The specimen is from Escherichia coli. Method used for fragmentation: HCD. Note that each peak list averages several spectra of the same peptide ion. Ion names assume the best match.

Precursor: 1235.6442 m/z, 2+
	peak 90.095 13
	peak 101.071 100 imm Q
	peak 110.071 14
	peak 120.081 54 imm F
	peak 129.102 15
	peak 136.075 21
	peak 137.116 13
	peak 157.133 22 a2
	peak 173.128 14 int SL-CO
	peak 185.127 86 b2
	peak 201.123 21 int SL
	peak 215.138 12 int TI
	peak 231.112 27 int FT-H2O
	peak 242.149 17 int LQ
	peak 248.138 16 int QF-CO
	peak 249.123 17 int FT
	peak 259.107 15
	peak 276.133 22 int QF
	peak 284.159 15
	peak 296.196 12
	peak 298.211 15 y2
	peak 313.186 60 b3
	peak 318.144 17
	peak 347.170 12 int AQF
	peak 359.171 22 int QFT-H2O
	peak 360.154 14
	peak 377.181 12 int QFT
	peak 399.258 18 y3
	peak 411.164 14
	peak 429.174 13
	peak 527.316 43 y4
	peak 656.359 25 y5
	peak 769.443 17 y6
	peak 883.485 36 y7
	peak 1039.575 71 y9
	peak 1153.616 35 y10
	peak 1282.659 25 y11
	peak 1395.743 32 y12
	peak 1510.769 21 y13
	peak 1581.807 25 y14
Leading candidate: LAQFTSLQADLENGVNLEQTIR(+10.01)
Confidence: 99%
Molecular formula: C100[13C]6H174N26[15N]4O37; Protein match: Formate acetyltransferase 1 (pflB, P09373); Order not shown by the fragments: L1-A2, F4-Q8, G14-V15, I21-R22